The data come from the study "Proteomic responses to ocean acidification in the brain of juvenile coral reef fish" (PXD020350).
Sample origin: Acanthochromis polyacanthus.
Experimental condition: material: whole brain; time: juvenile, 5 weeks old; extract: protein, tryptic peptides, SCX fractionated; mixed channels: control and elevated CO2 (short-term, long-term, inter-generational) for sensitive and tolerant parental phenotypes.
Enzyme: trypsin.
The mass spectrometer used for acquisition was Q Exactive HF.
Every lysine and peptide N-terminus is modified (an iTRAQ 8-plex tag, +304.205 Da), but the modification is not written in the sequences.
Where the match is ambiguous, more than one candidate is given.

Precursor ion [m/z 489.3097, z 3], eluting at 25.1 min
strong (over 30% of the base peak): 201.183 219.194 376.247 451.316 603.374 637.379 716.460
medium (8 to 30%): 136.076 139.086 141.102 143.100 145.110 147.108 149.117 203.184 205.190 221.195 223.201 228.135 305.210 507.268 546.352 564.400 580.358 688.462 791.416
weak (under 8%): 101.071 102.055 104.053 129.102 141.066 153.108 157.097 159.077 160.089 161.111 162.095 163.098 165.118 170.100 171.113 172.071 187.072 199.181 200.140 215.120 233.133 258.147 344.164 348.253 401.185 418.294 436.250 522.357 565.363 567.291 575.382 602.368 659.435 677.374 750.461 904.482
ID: AINLLGEK
Match probability: 0.99
Alternative assignments: none found
Chemical formula: C52[13C]14H116N16[15N]2O18
Calculated monoisotopic mass: 1464.9125 Da
Mass error: -3.6 ppm
Intensity explained: 50%
Backbone bonds with an ion: 6 of 7
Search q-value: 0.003
Stretches of unproven order: I2-N3
Peaks accounted for: 451.316 y1+; 580.358 y2+; 637.379 y3+; 750.461 y4+; 376.247 b1+; 603.374 b3+; 716.460 b4+; 348.253 a1+; 575.382 a3+; 688.462 a4+; 159.077 int(GE-CO); 171.113 int(LG); 187.072 int(GE); 200.140 int(IN-CO); 228.135 int(IN); 102.055 imm. E; 305.210 intact tag